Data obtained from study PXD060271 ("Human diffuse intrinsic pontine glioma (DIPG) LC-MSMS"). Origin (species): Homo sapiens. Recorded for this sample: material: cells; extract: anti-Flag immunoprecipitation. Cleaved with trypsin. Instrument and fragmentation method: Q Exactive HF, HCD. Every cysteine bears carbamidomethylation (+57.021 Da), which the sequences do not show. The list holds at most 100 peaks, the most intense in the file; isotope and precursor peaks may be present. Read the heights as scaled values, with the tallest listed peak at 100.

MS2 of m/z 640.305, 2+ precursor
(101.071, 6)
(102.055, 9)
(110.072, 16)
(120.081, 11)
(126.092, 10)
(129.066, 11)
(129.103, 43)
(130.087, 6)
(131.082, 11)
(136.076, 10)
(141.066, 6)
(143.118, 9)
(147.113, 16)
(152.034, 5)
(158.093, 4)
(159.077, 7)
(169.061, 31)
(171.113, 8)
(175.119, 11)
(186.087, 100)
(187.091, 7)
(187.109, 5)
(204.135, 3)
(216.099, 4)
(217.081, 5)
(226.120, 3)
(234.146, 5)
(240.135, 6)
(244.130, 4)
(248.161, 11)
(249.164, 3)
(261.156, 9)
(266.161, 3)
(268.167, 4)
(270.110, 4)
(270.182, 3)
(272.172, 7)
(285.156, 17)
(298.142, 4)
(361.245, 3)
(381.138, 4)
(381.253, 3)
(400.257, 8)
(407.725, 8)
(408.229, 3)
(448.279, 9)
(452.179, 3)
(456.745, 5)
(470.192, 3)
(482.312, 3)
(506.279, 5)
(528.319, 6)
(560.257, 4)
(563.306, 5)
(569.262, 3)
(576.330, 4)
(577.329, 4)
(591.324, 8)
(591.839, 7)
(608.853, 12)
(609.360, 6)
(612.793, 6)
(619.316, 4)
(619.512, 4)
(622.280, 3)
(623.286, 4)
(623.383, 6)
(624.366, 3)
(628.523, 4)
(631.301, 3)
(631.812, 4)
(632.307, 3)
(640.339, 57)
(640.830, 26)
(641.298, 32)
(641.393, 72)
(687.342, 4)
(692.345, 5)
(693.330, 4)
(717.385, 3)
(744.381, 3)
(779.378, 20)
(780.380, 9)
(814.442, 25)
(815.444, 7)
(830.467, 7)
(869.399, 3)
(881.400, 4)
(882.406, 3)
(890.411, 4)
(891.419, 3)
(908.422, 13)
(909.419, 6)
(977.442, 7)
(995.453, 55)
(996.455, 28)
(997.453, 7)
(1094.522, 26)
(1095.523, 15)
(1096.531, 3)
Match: GQVSESEDSITK [0.99]
Modifications: none
Molecular formula: C51H86N14O24
Monoisotopic mass: 1278.5939 Da
Bonds covered: 10 of 11
Protein: Chromosome-associated kinesin KIF4A (KIF4A, O95239)
Protein positions: 807-818
Protein's organism: Homo sapiens
Measured neutral mass: 1278.595 Da
Order not fixed by the main ion series: G1-Q2
Peak labels:
101.07,imm(Q)
102.06,imm(E)
129.10,y1-H2O
130.09,y1-NH3
147.11,y1
158.09,a2
169.06,b2-NH3
186.09,b2
187.09,b2 M+1
187.11,internal-VS
217.08,internal-SE
248.16,y2
249.16,y2 M+1
285.16,b3
361.25,y3
448.28,y4
563.31,y5
631.30,parent-H2O++
692.35,y6
779.38,y7
780.38,y7 M+1
890.41,y8-H2O
891.42,y8-H2O M+1
908.42,y8
909.42,y8 M+1
977.44,y9-H2O
995.45,y9
996.46,y9 M+1
997.45,y9 M+2
1094.52,y10
1095.52,y10 M+1
1096.53,y10 M+2